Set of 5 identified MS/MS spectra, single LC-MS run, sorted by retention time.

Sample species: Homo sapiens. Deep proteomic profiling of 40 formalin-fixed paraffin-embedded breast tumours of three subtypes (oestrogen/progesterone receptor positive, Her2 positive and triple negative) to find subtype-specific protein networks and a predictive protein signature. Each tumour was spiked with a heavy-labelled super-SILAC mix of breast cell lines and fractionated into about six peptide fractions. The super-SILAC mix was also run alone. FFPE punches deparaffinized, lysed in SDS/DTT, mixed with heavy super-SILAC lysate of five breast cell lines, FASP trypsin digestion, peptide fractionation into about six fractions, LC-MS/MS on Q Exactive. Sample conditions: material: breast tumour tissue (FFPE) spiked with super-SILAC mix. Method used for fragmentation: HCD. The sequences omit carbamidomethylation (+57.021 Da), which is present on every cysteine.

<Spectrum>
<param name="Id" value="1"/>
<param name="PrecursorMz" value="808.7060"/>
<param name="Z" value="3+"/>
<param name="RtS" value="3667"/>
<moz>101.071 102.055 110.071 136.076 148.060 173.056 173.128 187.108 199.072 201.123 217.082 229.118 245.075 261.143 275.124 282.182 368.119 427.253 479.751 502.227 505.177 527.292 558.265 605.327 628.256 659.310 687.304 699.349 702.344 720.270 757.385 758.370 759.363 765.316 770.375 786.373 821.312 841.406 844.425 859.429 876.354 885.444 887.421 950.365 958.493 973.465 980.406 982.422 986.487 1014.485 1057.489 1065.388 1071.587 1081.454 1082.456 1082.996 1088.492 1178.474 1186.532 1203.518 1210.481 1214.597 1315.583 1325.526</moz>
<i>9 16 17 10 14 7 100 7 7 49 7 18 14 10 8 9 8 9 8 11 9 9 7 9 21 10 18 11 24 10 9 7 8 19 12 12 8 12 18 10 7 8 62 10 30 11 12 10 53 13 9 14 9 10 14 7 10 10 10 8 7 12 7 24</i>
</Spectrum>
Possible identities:
1) TVETRDGQVIN(deam)ETSQHHDDLE (confidence 99%)
Matched intensity: 64%
What each peak is: 101.071 (Q immonium), 102.055 (E immonium), 110.071 (H immonium), 148.060 (y1), 173.056 (int DG), 173.128 (a2), 201.123 (b2), 217.082 (int N(deam)E-CO), 229.118 (int VE), 245.075 (int N(deam)E), 261.143 (y2), 275.124 (int HH), 368.119 (int HDD), 502.227 (int ETRD), 505.177 (int HHDD), 628.256 (y5), 702.344 (b6), 759.363 (b7), 765.316 (y6), 859.429 (a8), 876.354 (y7-NH3), 887.421 (b8), 958.493 (a9), 980.406 (y8), 986.487 (b9), 1081.454 (y9), 1082.456 (y9 M+1), 1214.597 (b11), 1325.526 (y11)

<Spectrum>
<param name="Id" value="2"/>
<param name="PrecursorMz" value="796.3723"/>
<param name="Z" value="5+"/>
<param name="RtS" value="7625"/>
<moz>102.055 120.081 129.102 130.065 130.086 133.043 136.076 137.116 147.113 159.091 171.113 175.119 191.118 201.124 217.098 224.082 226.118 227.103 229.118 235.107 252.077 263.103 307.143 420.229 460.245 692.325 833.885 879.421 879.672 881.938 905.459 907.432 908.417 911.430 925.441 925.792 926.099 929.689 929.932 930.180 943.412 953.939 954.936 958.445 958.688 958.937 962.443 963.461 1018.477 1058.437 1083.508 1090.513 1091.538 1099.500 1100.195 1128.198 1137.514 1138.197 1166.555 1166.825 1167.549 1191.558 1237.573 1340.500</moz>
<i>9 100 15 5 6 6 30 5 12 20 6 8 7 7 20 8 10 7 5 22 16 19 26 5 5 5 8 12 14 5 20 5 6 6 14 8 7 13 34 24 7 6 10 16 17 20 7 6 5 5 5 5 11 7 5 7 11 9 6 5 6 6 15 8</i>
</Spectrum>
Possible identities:
1) FDSDAASPREEPRAPWIEQEGPEYWDRNTQICK (confidence 90%)
Matched intensity: 42%
What each peak is: 102.055 (E immonium), 120.081 (F immonium), 129.102 (y1-H2O), 130.086 (y1-NH3), 133.043 (C(cam) immonium), 136.076 (Y immonium), 147.113 (y1), 159.091 (W immonium), 235.107 (a2), 263.103 (b2), 307.143 (y2), 420.229 (y3), 460.245 (y7^2), 692.325 (y10^2), 833.885 (y13^2), 954.936 (b17-NH3^2), 962.443 (y15^2), 963.461 (b17^2), 1083.508 (y17^2), 1167.549 (y18-H2O^2)

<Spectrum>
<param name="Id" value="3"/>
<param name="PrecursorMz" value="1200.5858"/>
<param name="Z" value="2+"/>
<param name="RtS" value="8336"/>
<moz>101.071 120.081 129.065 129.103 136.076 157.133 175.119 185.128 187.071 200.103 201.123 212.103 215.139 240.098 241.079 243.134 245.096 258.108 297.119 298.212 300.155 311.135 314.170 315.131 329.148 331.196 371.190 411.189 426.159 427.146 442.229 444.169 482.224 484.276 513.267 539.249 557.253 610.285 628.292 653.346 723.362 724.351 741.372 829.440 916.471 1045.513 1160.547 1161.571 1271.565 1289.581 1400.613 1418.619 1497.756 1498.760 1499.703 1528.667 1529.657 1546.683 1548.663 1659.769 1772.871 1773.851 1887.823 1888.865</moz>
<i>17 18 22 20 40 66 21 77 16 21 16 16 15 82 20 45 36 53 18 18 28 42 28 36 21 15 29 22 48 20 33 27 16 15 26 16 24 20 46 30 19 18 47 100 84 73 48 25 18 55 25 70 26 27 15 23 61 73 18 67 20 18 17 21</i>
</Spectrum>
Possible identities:
1) AIEQADLLQEEDESPRSVLEE (confidence 99%)
Matched intensity: 68%
What each peak is: 101.071 (Q immonium), 157.133 (a2), 185.128 (b2), 187.071 (int AD), 200.103 (int QA), 215.139 (int IE-CO), 240.098 (int EQ-H2O), 243.134 (int IE), 258.108 (int EQ), 300.155 (int ADL), 314.170 (b3), 315.131 (int QAD), 371.190 (int IEQ), 442.229 (b4), 444.169 (int EQAD), 484.276 (int LLQE), 513.267 (b5), 610.285 (b6-H2O), 628.292 (b6), 723.362 (b7-H2O), 724.351 (b7-NH3), 741.372 (b7), 829.440 (y7), 916.471 (y8), 1045.513 (y9), 1160.547 (y10), 1271.565 (y11-H2O), 1289.581 (y11), 1400.613 (y12-H2O), 1418.619 (y12), 1528.667 (y13-H2O), 1529.657 (y13-NH3), 1546.683 (y13), 1659.769 (y14)

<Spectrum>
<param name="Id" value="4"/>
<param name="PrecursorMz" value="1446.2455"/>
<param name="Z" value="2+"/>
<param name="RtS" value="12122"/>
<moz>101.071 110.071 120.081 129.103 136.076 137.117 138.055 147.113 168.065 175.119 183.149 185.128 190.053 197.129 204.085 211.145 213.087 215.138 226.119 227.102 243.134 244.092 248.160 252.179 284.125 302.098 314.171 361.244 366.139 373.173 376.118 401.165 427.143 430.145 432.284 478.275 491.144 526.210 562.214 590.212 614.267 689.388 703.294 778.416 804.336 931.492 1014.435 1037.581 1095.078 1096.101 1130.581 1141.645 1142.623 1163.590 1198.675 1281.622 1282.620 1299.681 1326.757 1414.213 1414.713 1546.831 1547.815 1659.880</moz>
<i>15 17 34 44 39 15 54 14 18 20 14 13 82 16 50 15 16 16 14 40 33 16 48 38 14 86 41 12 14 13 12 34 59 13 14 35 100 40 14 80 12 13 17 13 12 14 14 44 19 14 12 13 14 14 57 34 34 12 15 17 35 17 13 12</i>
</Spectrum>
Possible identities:
1) (ac)-M(ox)EGDVLDTLEALGYKGPLLEEQALTK (confidence 99%)
Matched intensity: 58%
What each peak is: 101.071 (Q immonium), 129.103 (y1-H2O), 136.076 (Y immonium), 147.113 (y1), 190.053 (b1), 248.160 (y2), 302.098 (int EGD), 314.171 (int LEA), 361.244 (y3), 376.118 (b3), 401.165 (int EGDV), 427.143 (b4-CH4SO), 432.284 (y4), 491.144 (b4), 562.214 (a5), 590.212 (b5), 689.388 (y6), 703.294 (b6), 931.492 (y8), 1014.435 (b9-H2O), 1037.581 (y19^2), 1095.078 (y20^2), 1141.645 (y10), 1142.623 (y21-H2O^2), 1198.675 (y11), 1281.622 (b12-CH4SO), 1282.620 (b12-CH4SO M+1), 1326.757 (y12), 1546.831 (y14)

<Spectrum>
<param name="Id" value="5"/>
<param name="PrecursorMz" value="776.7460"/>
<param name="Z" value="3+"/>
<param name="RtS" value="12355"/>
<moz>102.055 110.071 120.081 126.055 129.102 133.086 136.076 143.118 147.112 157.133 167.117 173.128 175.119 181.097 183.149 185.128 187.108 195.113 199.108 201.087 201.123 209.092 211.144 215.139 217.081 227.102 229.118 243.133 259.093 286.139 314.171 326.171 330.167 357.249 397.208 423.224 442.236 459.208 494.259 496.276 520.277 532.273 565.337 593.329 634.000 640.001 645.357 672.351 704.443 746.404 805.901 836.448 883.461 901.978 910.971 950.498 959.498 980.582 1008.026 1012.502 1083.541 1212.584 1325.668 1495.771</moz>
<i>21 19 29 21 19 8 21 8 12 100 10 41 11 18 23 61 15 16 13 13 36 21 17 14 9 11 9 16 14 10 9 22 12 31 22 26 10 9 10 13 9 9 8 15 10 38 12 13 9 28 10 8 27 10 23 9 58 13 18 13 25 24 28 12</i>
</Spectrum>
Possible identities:
1) AIEPPPLDAVIEAEHTLRELD (confidence 99%)
Matched intensity: 67%
What each peak is: 102.055 (E immonium), 110.071 (H immonium), 157.133 (a2), 167.117 (b2-H2O), 183.149 (int PL-CO), 185.128 (b2), 195.113 (int PP), 199.108 (int EP-CO), 201.087 (int EA), 209.092 (int EP-H2O), 211.144 (int PL), 215.139 (int TL), 227.102 (int EP), 229.118 (y2-H2O), 243.133 (int IE), 286.139 (int DAV), 314.171 (b3), 326.171 (int PLD), 397.208 (int PLDA), 423.224 (int PPLD), 442.236 (y7^2), 494.259 (int PPLDA), 496.276 (int PLDAV), 520.277 (int PPPLD), 532.273 (y4), 593.329 (int PPLDAV), 645.357 (y5), 672.351 (y18^3), 746.404 (y6), 805.901 (y14^2), 883.461 (y7), 910.971 (y16^2), 950.498 (y17-H2O^2), 959.498 (y17^2), 1008.026 (y18^2), 1012.502 (y8), 1083.541 (y9), 1212.584 (y10), 1325.668 (y11), 1495.771 (y13)